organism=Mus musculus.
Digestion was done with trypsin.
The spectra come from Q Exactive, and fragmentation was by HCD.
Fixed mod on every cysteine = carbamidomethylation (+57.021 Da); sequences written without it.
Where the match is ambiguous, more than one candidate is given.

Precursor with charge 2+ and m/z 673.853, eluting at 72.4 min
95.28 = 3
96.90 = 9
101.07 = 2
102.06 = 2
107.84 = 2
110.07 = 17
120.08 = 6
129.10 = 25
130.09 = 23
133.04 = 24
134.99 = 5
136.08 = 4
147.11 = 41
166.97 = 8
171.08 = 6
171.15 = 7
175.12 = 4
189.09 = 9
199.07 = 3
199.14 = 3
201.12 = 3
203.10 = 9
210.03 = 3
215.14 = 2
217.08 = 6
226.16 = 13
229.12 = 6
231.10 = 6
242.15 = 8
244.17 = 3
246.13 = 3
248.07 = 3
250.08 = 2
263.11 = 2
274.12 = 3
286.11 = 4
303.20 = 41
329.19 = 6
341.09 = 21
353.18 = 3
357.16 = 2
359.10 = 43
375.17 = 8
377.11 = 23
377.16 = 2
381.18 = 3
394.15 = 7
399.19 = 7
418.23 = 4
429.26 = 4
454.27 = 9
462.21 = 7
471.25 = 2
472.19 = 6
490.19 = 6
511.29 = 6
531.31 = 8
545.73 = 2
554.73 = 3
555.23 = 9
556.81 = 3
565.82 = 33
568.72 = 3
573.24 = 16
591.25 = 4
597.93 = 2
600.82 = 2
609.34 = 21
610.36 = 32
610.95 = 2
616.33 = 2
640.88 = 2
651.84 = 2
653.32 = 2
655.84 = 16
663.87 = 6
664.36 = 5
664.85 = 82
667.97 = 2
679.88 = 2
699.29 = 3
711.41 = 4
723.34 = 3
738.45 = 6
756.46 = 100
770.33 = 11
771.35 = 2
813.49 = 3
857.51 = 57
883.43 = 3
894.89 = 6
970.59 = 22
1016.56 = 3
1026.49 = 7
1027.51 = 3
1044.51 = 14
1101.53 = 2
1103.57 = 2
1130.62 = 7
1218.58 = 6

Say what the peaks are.
y1 147.11, y3 303.20, y4 418.23, y5 531.31, y7 756.46, y8 857.51, y8^2 429.26, y9 970.59, y10 1130.62, y10^2 565.82, y11^2 609.34, b2 217.08, b3 377.11, b4 490.19, b5 591.25, b9 1044.51, b10 1101.53, y1-H2O 129.10, y1-NH3 130.09, y7-H2O 738.45, y10-H2O^2 556.81, y11-NH3^2 600.82, b2-H2O 199.07, b3-H2O 359.10, b4-H2O 472.19, b5-H2O 573.24, b9-H2O 1026.49, a1 102.06, a2 189.09, a4 462.21, precursor-H2O^2 664.85, internal-LD-CO 201.12, internal-LT 215.14, internal-PK 226.16, internal-LD 229.12, internal-CL-CO 246.13, internal-SC 248.07, internal-CL 274.12, internal-CLT-H2O 357.16, internal-CLT 375.17, internal-PKLD 454.27, internal-PKLDG 511.29, internal-PKLDGV 610.36, imm C(cam) 133.04

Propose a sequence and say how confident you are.
ESCLTPKLDGVK (prob. 99%)

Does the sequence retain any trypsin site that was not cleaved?
1 missed, following K7.

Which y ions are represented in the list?
y1, y3, y4, y5, y7, y8, y9, y10 and y11.

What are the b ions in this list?
b2, b3, b4, b5, b9 and b10.